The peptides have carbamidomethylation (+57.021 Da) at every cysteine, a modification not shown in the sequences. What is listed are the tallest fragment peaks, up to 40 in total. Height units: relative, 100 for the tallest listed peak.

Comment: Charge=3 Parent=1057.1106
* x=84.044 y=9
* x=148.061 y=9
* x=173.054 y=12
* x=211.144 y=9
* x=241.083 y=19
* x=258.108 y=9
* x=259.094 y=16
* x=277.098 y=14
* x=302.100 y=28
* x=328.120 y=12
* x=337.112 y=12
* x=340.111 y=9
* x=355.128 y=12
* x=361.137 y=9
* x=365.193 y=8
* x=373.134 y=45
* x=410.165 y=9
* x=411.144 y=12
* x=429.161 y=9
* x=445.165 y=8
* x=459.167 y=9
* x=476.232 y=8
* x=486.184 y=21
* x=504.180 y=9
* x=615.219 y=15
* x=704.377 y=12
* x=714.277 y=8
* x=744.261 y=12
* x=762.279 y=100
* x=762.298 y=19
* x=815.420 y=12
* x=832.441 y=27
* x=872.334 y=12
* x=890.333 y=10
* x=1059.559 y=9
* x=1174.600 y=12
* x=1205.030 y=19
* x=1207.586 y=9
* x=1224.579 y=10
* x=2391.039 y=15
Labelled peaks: 148.061 is y1 +E, 277.098 is y2 +E, 762.279 is y7, 890.333 is y8 +Q, 173.054 is b2 +DG, 302.100 is b3 +E, 373.134 is b4 +A, 504.180 is b5 +M, 259.094 is y2-H2O, 445.165 is y4-H2O, 744.261 is y7-H2O, 872.334 is y8-H2O, 355.128 is b4-H2O, 2391.039 is b21-NH3, 211.144 is internal PI, 258.108 is internal GEA, 365.193 is internal NHL, 486.184 is internal PDSGE, 84.044 is immonium E-H2O
First choice: DGEAMPIENHLQLNDETEENQPDSGEEE (strong)
PTMs: none | Elemental formula: C127H193N35O58S | Theoretical neutral mass: 3168.2949 Da | Intensity explained: 58% | Cleavages seen: 8 of 27 | Protein match: Chromosome partition protein MukE (mukE, Q8XDG1) | Organism: Escherichia coli | Neutral mass: 3168.310 Da | Residues the ladder does not order: D1-G2, P6-N20, P22-E26

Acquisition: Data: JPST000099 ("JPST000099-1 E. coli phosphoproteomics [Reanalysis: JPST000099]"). organism=Escherichia coli. Proteolytic enzyme: trypsin. Instrument: TripleTOF 5600.